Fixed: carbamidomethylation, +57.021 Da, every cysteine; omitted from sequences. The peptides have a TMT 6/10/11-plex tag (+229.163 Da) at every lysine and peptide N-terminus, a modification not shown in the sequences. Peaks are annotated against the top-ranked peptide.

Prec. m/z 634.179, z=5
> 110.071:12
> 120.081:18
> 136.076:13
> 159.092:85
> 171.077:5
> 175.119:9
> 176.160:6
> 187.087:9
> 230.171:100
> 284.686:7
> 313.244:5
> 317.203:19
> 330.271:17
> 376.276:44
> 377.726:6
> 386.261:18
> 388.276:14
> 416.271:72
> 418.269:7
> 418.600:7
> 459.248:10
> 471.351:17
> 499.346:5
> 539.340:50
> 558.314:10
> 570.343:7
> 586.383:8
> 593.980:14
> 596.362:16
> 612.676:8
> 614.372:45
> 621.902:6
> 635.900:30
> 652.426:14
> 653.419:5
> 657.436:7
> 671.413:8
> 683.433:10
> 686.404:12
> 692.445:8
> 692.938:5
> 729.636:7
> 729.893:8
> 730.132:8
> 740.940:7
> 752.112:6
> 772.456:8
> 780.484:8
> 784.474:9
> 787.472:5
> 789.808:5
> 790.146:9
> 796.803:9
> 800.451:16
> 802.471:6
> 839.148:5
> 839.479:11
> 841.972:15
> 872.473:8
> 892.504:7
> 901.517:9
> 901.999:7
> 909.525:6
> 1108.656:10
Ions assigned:
  376.276 y1 +K
  539.340 y2 +Y
  652.426 y3 +I
  780.484 y4 +Q
  909.525 y5 +E
  683.433 y7++ +VK
  740.940 y8++ +D
  841.972 y10++ +SD
  892.504 y11++ +T
  752.112 y13+++ +KL
  789.808 y14+++ +L
  317.203 b1 +S
  416.271 b2 +V
  614.372 b4 +PT
  800.451 b5 +W
  635.900 b7++ +LK
  692.445 b8++ +L
  901.517 b12++
  839.148 b16+++
  596.362 b4-H2O
  388.276 a2
  772.456 a5
  471.351 int(LK)
  136.076 imm Y
  159.092 imm W
  230.171 cleaved tag
  790.146 y14+++ M+1
  839.479 b16+++ M+1
Candidate: SVPTWLKLTSDDVKEQIYK
Posterior probability: 99%
Modified residues: only the fixed ones | Molecular formula: C135[13C]16H244N28[15N]4O40 | Bond coverage: 15 of 18 | Protein match: Small ribosomal subunit protein uS15 (Rps13, P62301) | Protein positions: 21-39

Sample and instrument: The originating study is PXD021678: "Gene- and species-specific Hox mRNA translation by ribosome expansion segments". Origin (species): Mus musculus. The study asks how a stem-loop in the 5' UTR of mouse Hoxa9 mRNA recruits ribosomes through rRNA expansion segment ES9S. RNA-protein complexes were pulled down with 4xS1m-aptamer fusion RNAs (Hoxa9 elements P3 and P4 in C3H/10T1/2 cell lysate; Hoxa9 IRES180 and an unrelated viral IRES in E11.5 embryo lysate) against an aptamer-only control, and quantified by TMT 6plex. Experimental condition: strain: C3H/10T1/2; material: cell lysate; extract: 4xS1m aptamer RNA pulldown, RNase A eluate. The digestion used trypsin. MS/MS on LTQ Orbitrap Elite, fragmentation by HCD.